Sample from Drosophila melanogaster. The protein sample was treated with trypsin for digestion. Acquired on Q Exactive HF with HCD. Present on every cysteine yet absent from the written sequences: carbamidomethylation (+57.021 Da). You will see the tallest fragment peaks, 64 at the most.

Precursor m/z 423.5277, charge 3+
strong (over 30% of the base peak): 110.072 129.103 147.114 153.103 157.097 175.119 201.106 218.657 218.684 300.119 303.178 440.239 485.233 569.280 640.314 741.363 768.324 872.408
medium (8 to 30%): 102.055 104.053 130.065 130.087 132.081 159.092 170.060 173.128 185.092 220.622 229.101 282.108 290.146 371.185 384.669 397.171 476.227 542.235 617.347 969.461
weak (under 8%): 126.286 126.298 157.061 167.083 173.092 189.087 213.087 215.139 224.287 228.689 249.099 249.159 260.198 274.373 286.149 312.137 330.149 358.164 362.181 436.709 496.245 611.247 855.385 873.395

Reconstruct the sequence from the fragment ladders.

In neutral form, the 3+ precursor at m/z 423.5277 has a mass of 1267.561 Da.

Beginning at water plus a proton (19.018), read the y ions from the C-terminus:
y1 175.119: +156.101 = R
y2 303.178: +128.059 = Q
y3 440.239: +137.061 = H
y4 569.280: +129.041 = E
y5 640.314: +71.034 = A
y6 741.363: +101.049 = T
y7 872.408: +131.045 = M
y8 969.461: +97.053 = P
Last y -> MH+ (whole peptide): 299.11 = residues not identified by this step

b-ion ladder, read starting at the N-terminus, from a single proton (1.007):
b2 185.092: +184.085 = a gap that may be P + S (this step gives no order)
b3 300.119: +115.027 = D
b4 397.171: +97.052 = P

Result: <gap 184.085>DPMTAEHQR, incomplete where a mass is shown.

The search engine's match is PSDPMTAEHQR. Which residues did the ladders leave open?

Gap 184.085 -> PS (184.085)
Total: 1267.562 Da calculated, 1267.561 Da from the precursor.

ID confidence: confident, 99%
Assignments:
imm E	102.055
imm M	104.053
imm H	110.072
a2	157.097
b2-18	167.083
internal TA	173.092
y1	175.119
b2	185.092
internal PM-28	201.106
internal DP	213.087
y3^2+	220.622
internal PM	229.101
b3-18	282.108
y2-17	286.149
b3	300.119
y2	303.178
internal PMT-18	312.137
internal PMT	330.149
y6-18^2+	362.181
y6^2+	371.185
b4	397.171
y7^2+	436.709
y3	440.239
y8-18^2+	476.227
y8^2+	485.233
y4	569.280
b6-18	611.247
y5	640.314
y6	741.363
y7-17	855.385
y7	872.408
y8	969.461